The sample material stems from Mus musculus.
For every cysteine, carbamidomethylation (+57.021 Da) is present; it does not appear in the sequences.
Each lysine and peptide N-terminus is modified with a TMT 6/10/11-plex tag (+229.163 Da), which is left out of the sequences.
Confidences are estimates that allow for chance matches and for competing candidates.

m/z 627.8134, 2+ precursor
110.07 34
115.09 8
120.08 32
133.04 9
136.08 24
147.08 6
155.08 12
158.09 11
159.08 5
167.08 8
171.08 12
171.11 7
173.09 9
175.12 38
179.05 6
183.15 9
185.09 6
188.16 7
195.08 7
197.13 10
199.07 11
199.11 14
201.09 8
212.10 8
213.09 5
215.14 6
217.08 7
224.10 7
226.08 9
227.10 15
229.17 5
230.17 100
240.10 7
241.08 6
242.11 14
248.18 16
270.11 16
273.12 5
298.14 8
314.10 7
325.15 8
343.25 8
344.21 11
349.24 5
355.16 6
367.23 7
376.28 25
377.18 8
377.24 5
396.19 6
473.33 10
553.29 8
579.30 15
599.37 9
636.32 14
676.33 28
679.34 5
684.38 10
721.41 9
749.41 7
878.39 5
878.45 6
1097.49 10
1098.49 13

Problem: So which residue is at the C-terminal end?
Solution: R (arginine).

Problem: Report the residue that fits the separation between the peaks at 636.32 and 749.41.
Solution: Between the peaks lies a gap of 113.09, matching leucine or isoleucine (L/I), for which the residue mass is 113.08.

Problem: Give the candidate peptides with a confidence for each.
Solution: FSDGLESN[+0.9840]R
ID confidence: 99%
Also possible: none

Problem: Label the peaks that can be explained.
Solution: 230.17: cleaved tag, 175.12: y1, 120.08: F immonium, 676.33: y6, 579.30: b3, 636.32: b4, 158.09: y1-NH3, 721.41: a5, 377.18: y3, 749.41: b5, 878.45: b6, 377.24: b1, 878.39: y8, 349.24: a1, 273.12: y2-NH3

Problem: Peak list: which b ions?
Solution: b1, b3, b4, b5 and b6.

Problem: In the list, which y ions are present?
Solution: y1, y3, y6 and y8.

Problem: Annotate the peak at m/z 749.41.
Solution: m/z 749.41: b5, the first 5 residues (FSDGL), charge 1+.

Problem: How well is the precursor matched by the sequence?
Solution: The calculated m/z comes out at 627.8118, for an error of +2.5 ppm.